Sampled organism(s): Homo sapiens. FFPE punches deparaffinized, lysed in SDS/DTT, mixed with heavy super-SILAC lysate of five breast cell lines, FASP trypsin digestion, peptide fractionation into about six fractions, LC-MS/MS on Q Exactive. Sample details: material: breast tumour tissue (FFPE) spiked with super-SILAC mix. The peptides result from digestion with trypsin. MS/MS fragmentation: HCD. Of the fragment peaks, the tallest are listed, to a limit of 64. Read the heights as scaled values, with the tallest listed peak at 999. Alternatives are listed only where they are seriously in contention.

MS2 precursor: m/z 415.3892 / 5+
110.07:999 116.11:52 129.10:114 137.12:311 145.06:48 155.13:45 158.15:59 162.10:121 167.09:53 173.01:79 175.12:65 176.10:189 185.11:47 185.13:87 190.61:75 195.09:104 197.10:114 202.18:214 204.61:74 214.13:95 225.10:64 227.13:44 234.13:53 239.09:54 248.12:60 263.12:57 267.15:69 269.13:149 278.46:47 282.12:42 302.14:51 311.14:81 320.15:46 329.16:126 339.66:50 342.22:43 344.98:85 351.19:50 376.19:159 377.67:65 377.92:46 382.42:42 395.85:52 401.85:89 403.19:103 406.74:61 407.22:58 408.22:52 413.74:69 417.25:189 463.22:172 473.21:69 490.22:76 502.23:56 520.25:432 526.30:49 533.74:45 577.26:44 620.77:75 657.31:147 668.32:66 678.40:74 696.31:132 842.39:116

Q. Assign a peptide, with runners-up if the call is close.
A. GRHGSGSGHSSSHGQHGSGSGR
Certainty: 99%

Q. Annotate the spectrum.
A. imm H (110.07); internal GS (145.06); b3-H2O++ (167.09); y1+ (175.12); b3++ (176.10); internal HG (195.09); b2-NH3+ (197.10); b4++ (204.61); b2+ (214.13); internal HS (225.10); b5++ (248.12); b9+++ (278.46); internal HGS (282.12); y3-NH3+ (302.14); b7-H2O++ (311.14); b7++ (320.15); y7++ (329.16); b8-H2O++ (339.66); b3+ (351.19); y4+ (376.19); y5+ (463.22); y10++ (490.22); y6-H2O+ (502.23); y6+ (520.25); y11++ (533.74); y12++ (577.26); y13++ (620.77); y7+ (657.31); b8+ (696.31); y9+ (842.39)

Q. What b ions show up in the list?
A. b2, b3, b4, b5, b7, b8 and b9.

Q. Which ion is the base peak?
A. The peak at m/z 110.07 is assigned to imm H, which represents the immonium ion of histidine.